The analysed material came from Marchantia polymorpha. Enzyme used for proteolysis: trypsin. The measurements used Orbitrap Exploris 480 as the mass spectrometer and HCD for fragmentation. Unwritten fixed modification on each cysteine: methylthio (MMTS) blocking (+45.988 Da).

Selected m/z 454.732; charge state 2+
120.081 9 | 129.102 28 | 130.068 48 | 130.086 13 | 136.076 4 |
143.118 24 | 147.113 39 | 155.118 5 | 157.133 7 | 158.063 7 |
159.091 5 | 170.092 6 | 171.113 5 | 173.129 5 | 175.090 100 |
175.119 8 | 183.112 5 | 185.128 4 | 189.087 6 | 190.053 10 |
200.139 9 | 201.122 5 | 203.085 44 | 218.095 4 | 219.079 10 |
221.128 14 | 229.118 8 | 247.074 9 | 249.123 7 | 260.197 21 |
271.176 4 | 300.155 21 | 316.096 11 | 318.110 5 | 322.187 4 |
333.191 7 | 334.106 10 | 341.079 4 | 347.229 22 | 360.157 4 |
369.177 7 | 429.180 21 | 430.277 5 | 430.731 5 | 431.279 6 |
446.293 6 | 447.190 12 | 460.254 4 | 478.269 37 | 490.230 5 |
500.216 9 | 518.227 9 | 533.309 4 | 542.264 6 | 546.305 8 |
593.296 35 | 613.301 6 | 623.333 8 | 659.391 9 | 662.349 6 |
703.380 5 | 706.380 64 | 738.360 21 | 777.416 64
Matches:
* MALDMSIK, probability 99%
Chemical formula: C38H69N9O12S2; Backbone bonds with an ion: 7 of 7; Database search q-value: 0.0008; Protein match: DNA topoisomerase I (AXG93_1247s1150, A0A176WPS1); Position in protein: 957-964; Residues whose order the peaks leave open: none
Marked peaks:
120.081 9 = n/a | 129.102 28 = y1-H2O | 130.068 48 = n/a | 130.086 13 = y1-NH3 | 136.076 4 = n/a |
143.118 24 = n/a | 147.113 39 = y1 | 155.118 5 = n/a | 157.133 7 = AL-CO internal | 158.063 7 = n/a |
159.091 5 = n/a | 170.092 6 = n/a | 171.113 5 = n/a | 173.129 5 = SI-CO internal | 175.090 100 = a2 |
175.119 8 = n/a | 183.112 5 = SI-H2O internal | 185.128 4 = AL internal | 189.087 6 = n/a | 190.053 10 = n/a |
200.139 9 = n/a | 201.122 5 = SI internal | 203.085 44 = b2 | 218.095 4 = n/a | 219.079 10 = MS internal |
221.128 14 = n/a | 229.118 8 = LD internal | 247.074 9 = DM internal | 249.123 7 = n/a | 260.197 21 = y2 |
271.176 4 = n/a | 300.155 21 = ALD internal | 316.096 11 = DMS-H2O internal | 318.110 5 = n/a | 322.187 4 = n/a |
333.191 7 = n/a | 334.106 10 = DMS internal | 341.079 4 = n/a | 347.229 22 = y3 | 360.157 4 = LDM internal |
369.177 7 = n/a | 429.180 21 = n/a | 430.277 5 = n/a | 430.731 5 = n/a | 431.279 6 = n/a |
446.293 6 = n/a | 447.190 12 = LDMS internal | 460.254 4 = y4-H2O | 478.269 37 = y4 | 490.230 5 = n/a |
500.216 9 = n/a | 518.227 9 = n/a | 533.309 4 = n/a | 542.264 6 = n/a | 546.305 8 = n/a |
593.296 35 = y5 | 613.301 6 = n/a | 623.333 8 = n/a | 659.391 9 = n/a | 662.349 6 = n/a |
703.380 5 = n/a | 706.380 64 = y6 | 738.360 21 = n/a | 777.416 64 = y7